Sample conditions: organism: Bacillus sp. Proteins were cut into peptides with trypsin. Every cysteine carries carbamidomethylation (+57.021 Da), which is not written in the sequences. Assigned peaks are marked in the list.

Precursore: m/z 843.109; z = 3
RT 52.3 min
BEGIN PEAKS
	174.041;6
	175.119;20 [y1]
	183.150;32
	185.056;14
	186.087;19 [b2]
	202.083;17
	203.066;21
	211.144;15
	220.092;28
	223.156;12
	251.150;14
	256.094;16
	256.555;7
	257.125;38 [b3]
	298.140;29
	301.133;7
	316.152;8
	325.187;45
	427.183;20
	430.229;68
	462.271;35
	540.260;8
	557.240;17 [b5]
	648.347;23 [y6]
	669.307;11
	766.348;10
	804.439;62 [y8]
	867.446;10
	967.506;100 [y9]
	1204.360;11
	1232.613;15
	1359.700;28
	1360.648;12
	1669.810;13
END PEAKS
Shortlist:
#1 NAAYHIIEKKGATYYGVAMSLAR: probable, 90%
Mods: none
Chemical formula: C114H179N31O32S
Theoretical neutral mass: 2526.3053 Da
Cleavages seen: 7 of 22
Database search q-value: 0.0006
Observed mass: 2526.305 Da
Order taken from the database: N1-A2, Y4-H5, I6-Y14, G16-V17, A18-A22